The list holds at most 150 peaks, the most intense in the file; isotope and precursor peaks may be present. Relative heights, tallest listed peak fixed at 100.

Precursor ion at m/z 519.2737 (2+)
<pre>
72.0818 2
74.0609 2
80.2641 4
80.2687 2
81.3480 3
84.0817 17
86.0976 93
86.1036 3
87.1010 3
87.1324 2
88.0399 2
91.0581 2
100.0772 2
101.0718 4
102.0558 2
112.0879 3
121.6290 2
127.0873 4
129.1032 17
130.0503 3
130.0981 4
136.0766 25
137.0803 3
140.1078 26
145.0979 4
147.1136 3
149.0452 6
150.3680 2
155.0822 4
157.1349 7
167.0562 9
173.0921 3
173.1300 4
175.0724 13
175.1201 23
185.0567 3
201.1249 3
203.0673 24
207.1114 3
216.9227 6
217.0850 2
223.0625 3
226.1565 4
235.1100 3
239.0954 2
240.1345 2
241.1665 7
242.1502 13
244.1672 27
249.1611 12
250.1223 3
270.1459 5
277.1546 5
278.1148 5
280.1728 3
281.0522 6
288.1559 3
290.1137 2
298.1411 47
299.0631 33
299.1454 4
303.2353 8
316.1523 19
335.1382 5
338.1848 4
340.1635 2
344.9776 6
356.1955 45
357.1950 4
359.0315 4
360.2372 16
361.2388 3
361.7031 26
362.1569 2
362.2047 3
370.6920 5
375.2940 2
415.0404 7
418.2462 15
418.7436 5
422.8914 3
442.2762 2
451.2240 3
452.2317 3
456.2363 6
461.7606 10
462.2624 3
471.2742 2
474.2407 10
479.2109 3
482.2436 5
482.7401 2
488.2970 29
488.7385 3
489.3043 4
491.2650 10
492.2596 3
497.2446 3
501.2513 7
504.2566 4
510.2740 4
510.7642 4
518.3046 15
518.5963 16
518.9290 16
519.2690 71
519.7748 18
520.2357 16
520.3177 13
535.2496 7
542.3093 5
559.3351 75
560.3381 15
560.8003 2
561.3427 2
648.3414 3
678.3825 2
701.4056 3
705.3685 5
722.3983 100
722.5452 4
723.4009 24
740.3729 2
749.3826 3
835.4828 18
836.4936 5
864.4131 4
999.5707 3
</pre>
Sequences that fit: {"DSLYAQGKR": "99%"}
Mods: none
Formula: C44H72N14O15
Calculated mass: 1036.5302 Da
Explained intensity: 53%
Backbone bonds with an ion: 7 of 8
Protein: Large ribosomal subunit protein eL42 (RPL36A, P83881)
Protein's organism: Homo sapiens
Precursor neutral mass: 1036.533 Da
Fragment ions:
722.3983,y_6
86.0976,immonium L/I
559.3351,y_5
298.1411,b_3-H2O
488.2970,y_4
361.7031,y_6^2
136.0766,immonium Y
203.0673,b_2
723.4009,y_6+i
175.1201,y_1
316.1523,b_3
835.4828,y_7
84.0817,immonium K-NH3
360.2372,y_3
418.2462,y_7^2
560.3381,y_5+i
175.0724,a_2
249.1611,int. LY-CO
461.7606,y_8^2
705.3685,y_6-NH3
418.7436,y_7^2+i
277.1546,int. LY
542.3093,y_5-NH3
836.4936,y_7+i
299.1454,b_3-H2O+i
489.3043,y_4+i
101.0718,immonium Q
173.1300,int. SL-CO
510.2740,prec-H2O^2
510.7642,prec-NH3^2
362.2047,y_6^2+i
137.0803,immonium Y+i
185.0567,b_2-H2O
288.1559,a_3
112.0879,immonium R-NH3
361.2388,y_3+i
87.1010,immonium L/I+i
201.1249,int. SL
235.1100,int. YA
462.2624,y_8^2+i
280.1728,y_5^2
561.3427,y_5+2i
471.2742,y_4-NH3
88.0399,a_1

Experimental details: Derived from Homo sapiens. Total extracts run on SDS-PAGE; histone and SNAP-H3.3 bands excised, propionylated, trypsin digested, C8 StageTip cleaned; C18 nanoLC 50-min gradient, Q Exactive HF DDA top10. The sample: strain: U2OS; material: cells (histone gel bands from total extract). The proteins had been digested by trypsin. Acquired on Q Exactive HF with HCD.